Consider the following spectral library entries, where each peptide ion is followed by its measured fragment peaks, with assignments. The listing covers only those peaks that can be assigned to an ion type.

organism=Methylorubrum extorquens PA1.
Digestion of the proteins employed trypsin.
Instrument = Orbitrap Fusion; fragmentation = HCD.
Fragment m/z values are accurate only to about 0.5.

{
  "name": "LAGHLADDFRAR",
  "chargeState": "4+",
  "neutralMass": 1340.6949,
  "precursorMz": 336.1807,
  "msms": [[110.19, 175, "Imm-H"], [120.11, 195, "Imm-F"], [157.18, 82, "a2 or y1-H2O"], [175.15, 105, "y1"], [185.18, 42, "b2"], [246.15, 103, "y2"], [275.22, 1000, "y4(2+)"], [332.72, 137, "y5(2+)"], [379.12, 53, "b4"], [380.17, 19, "b4 13C"], [425.59, 128, "y7(2+)"], [482.46, 240, "y8(2+)"]]
}
Assignment confidence: confident, 99%

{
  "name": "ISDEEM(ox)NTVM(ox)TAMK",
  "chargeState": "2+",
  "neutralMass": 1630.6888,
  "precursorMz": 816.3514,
  "msms": [[147.12, 321, "y1"], [173.11, 449, "a2"], [201.08, 401, "b2"], [278.13, 653, "y2"], [298.17, 354, "b3-H2O"], [332.23, 252, "y3-NH3"], [349.23, 429, "y3"], [427.21, 184, "b4-H2O"], [445.22, 278, "b4"], [450.19, 821, "y4"], [451.14, 269, "y4 13C"], [574.23, 199, "b5"], [594.41, 229, "y10(2+)"], [597.27, 1000, "y5"], [598.23, 316, "y5 13C"], [696.43, 549, "y6"], [697.53, 294, "y6 13C"], [721.18, 227, "b6"], [797.42, 705, "y7"], [807.62, 277, "p-H2O(2+)"], [911.46, 673, "y8"], [912.45, 348, "y8 13C"], [1058.53, 742, "y9"], [1059.49, 306, "y9 13C"], [1187.55, 403, "y10"]]
}
Assignment confidence: confident, 99%

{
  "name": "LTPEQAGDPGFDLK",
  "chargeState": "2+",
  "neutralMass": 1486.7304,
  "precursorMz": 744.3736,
  "msms": [[130.13, 50, "y1-NH3"], [147.17, 41, "y1"], [187.29, 88, "a2"], [215.16, 67, "b2"], [242.21, 40, "y2-H2O"], [260.04, 130, "y2"], [284.15, 43, "a3"], [637.50, 1000, "y12(2+)"], [658.29, 88, "y6-H2O"], [676.40, 828, "y6"], [677.44, 159, "y6 13C"], [791.48, 57, "y7"], [848.41, 220, "y8"], [849.36, 124, "y8 13C"], [919.55, 251, "y9"], [920.69, 41, "y9 13C"], [1030.53, 66, "y10-NH3"], [1031.45, 55, "y10-NH3 13C"], [1047.48, 57, "y10"], [1176.62, 77, "y11"], [1273.70, 82, "y12"]]
}
Assignment confidence: confident, 99%

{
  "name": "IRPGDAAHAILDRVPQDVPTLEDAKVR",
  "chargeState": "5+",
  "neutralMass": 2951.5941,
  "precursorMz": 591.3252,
  "msms": [[237.23, 145, "y4(2+)"], [242.10, 56, "a2"], [359.17, 106, "y6(2+)"], [402.26, 129, "y3"], [409.71, 418, "b8(2+)"], [445.18, 297, "b9(2+)"], [473.28, 171, "y4"], [514.95, 247, "y9(2+)"], [539.38, 133, "b5"], [571.20, 107, "b16(3+) or y5-NH3"], [609.55, 1000, "b17(3+)"], [642.63, 264, "b18(3+)"], [681.40, 273, "b7"], [682.49, 59, "b7 13C"], [708.59, 159, "b20(3+)"], [717.39, 312, "y6"], [718.37, 114, "y6 13C"], [743.51, 103, "b14(2+)"], [830.56, 86, "y7"], [913.68, 289, "b17(2+)"], [963.29, 443, "b18(2+)"], [1028.67, 126, "y9"]]
}
Assignment confidence: confident, 99%